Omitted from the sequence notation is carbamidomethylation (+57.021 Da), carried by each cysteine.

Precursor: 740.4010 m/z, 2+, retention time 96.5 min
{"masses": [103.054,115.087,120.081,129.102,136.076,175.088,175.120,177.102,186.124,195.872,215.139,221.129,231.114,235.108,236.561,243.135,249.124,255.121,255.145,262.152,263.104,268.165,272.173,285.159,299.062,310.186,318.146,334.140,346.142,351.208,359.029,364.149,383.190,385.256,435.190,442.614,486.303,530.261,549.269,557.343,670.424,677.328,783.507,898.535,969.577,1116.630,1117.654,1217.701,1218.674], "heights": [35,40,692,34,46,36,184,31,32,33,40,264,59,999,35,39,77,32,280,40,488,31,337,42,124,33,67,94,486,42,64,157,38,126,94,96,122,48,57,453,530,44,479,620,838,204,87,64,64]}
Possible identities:
1. DFTFADIIATLPR (0.99)
Modifications: none | Elemental formula: C69H106N16O20 | Mass error: +7.1 ppm | Explained intensity: 86% | Protein match: Alpha-D-phosphohexomutase alpha/beta/alpha domain-containing protein (HMPREF9195_00290, A0AA87TH41) | Residues whose order the peaks leave open: D1-F2
Fragment annotation:
120.081: immonium F
175.120: y1
215.139: int TL
221.129: int FT-CO
231.114: int FT-H2O
235.108: a2
249.124: int FT
255.145: y2-NH3
263.104: b2
272.173: y2
334.140: int FAD
346.142: b3-H2O
364.149: b3
385.256: y3
435.190: int TFAD
486.303: y4
557.343: y5
670.424: y6
783.507: y7
898.535: y8
969.577: y9
1116.630: y10
1217.701: y11

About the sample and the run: Sample details: organism: Treponema sp. T19; material: cell pellet. Digested with trypsin. Instrument for these spectra: Q Exactive.